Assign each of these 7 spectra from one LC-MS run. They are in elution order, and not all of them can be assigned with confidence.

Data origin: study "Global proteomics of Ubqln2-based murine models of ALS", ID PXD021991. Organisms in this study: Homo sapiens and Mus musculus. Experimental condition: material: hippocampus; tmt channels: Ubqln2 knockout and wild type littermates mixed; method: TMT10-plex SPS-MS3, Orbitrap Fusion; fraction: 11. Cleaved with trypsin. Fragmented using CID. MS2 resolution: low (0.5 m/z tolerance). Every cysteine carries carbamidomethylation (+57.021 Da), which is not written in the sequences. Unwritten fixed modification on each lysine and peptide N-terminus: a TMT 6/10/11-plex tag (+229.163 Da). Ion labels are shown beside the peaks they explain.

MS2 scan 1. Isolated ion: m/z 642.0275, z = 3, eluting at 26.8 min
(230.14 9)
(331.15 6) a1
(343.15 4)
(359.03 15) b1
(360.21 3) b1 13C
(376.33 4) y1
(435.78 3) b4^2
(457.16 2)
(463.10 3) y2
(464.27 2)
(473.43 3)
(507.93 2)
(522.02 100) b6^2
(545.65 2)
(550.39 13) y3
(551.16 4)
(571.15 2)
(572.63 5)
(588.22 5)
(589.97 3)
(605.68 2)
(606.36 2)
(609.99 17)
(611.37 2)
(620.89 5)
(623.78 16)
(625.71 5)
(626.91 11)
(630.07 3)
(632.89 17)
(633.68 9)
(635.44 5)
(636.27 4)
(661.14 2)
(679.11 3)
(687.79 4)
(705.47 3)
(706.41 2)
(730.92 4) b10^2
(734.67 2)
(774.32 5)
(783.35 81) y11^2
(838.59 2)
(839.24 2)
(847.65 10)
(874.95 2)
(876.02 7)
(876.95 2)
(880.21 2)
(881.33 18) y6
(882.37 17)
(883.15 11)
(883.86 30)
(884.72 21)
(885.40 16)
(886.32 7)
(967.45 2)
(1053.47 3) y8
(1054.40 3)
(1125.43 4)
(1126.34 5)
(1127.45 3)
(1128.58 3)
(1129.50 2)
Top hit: EPGKGDTTESSK as its M+1 isotope (secure, 99%)
Mods: only the fixed ones | Explained intensity: 45% | Order not fixed by the main ion series: P2-K4, G5-D6, T7-E9

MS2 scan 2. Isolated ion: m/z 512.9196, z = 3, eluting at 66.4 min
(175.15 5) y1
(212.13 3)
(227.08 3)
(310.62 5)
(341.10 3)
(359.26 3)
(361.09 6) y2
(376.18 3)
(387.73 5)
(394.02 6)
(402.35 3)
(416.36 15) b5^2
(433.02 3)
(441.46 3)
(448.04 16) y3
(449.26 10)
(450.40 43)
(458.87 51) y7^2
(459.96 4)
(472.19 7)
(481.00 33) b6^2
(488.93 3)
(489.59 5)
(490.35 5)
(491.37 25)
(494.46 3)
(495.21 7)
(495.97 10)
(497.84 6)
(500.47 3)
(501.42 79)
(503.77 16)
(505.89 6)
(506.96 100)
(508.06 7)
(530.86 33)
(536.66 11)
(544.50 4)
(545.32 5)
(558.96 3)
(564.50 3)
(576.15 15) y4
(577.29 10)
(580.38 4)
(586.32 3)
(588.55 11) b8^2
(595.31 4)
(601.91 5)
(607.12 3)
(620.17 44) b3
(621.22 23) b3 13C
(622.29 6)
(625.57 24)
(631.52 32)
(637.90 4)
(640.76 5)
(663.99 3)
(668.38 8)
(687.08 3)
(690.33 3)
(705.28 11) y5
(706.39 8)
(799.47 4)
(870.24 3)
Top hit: EFNPNEQSWR as its M+1 isotope (secure, 98%)
Mods: only the fixed ones | Explained intensity: 29% | Order not fixed by the main ion series: E1-N3, P4-N5

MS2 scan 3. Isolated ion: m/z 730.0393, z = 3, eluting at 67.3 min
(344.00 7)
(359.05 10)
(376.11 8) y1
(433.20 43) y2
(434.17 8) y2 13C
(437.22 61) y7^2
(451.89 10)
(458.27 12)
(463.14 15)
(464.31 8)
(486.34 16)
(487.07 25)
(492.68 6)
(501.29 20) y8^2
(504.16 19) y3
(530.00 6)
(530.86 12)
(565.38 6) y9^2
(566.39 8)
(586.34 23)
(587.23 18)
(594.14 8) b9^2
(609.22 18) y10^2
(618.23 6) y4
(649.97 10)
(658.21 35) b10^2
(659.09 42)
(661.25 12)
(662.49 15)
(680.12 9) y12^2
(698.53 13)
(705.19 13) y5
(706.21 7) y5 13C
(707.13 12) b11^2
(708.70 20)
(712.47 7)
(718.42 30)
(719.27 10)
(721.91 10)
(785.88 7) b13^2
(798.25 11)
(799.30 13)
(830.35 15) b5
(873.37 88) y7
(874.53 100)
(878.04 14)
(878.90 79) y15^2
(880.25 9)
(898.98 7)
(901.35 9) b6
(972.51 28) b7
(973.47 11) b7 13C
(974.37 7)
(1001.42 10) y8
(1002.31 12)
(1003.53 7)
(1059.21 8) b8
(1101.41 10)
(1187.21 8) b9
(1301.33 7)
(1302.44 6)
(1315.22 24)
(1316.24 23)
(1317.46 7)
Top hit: N(deam)SDPWAASQQPASNAGK (probable, 90%)
Mods: deamidation on N1 | Error: -0.1 ppm | Explained intensity: 47% | Order not fixed by the main ion series: N1-S2, D3-W5

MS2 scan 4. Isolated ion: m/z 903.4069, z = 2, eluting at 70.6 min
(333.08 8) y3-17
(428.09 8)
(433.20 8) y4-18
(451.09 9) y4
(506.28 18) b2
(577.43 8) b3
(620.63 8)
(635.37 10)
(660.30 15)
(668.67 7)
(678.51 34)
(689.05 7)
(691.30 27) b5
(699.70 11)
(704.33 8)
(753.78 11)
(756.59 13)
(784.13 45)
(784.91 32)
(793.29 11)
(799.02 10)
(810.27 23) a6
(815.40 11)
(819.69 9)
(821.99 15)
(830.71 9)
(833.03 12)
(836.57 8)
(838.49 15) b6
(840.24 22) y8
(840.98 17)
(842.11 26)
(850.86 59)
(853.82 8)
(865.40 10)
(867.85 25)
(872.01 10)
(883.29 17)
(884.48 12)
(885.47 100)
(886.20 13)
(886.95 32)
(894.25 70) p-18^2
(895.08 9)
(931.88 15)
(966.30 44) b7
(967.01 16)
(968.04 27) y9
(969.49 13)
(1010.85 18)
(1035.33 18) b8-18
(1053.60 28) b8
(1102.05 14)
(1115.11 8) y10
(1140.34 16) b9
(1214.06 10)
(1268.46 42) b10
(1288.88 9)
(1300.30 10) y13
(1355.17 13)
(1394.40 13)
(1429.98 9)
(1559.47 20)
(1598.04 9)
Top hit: FEAGGFQSSQSTEN(deam)S (secure, 98%)
Mods: deamidation on N14 | Error: +2.1 ppm | Explained intensity: 34% | Order not fixed by the main ion series: F1-E2, T12-S15

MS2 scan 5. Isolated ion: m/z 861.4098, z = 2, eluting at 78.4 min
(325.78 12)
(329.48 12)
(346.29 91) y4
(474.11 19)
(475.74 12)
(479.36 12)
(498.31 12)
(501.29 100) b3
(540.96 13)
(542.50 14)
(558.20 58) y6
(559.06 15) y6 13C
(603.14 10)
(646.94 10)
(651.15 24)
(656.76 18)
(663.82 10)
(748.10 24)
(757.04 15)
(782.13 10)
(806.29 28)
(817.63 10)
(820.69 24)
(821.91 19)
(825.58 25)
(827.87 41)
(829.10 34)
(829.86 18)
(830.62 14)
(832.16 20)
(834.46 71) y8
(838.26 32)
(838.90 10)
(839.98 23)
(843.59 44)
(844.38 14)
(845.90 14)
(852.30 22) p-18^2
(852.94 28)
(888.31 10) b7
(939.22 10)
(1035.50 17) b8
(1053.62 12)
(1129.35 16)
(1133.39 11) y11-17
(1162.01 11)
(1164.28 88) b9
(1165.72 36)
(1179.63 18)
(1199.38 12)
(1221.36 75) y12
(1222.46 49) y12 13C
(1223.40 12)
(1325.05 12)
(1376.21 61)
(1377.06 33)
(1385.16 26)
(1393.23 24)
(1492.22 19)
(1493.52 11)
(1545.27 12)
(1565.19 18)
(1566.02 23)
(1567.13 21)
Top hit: VGDAQGMFEPDGGGR (secure, 99%)
Mods: only the fixed ones | Error: +0.5 ppm | Explained intensity: 37% | Order not fixed by the main ion series: V1-D3, A4-M7, P10-D11, G12-R15

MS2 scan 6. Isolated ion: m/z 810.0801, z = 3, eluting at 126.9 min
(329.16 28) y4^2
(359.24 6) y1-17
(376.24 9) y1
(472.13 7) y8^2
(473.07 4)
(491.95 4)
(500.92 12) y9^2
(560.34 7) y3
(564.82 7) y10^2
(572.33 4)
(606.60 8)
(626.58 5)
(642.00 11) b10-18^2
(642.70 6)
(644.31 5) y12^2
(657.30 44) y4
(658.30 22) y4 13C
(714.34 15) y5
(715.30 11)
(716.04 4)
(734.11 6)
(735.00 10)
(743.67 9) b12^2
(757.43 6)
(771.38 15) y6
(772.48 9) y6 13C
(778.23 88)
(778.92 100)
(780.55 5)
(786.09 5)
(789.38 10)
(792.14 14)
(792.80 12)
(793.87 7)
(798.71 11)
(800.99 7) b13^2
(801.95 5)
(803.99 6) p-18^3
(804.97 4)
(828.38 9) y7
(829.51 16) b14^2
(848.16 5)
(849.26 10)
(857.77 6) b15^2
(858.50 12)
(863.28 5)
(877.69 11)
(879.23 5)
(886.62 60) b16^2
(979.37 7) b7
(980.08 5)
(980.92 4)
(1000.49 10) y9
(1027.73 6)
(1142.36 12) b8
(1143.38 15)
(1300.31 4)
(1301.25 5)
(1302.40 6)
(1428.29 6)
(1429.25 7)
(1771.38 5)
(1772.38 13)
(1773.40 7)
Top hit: LGGLDYMYSAQGN(deam)GGGPPSK (probable, 85%)
Mods: deamidation on N13 | Error: +1.6 ppm | Explained intensity: 42% | Order not fixed by the main ion series: L1-M7, S9-A10, P18-S19

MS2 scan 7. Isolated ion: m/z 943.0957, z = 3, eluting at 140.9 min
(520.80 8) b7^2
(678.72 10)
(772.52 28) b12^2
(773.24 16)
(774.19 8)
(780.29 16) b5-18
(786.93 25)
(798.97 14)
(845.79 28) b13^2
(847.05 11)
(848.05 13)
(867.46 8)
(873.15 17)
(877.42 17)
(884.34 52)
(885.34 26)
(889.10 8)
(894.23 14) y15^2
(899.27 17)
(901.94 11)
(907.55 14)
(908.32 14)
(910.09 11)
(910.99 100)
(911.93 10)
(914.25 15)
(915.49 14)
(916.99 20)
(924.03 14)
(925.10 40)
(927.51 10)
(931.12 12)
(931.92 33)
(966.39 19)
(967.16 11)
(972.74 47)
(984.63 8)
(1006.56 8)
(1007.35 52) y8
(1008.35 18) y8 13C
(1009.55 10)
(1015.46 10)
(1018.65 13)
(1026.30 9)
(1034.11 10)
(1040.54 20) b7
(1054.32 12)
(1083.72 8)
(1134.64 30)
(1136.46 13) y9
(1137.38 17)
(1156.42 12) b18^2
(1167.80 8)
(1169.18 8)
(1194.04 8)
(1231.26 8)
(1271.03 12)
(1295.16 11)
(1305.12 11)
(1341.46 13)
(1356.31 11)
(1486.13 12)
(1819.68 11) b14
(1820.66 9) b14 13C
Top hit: YQYGGNQEGEMGFEPCYAEVLR as its M+1 isotope (favoured, 70%)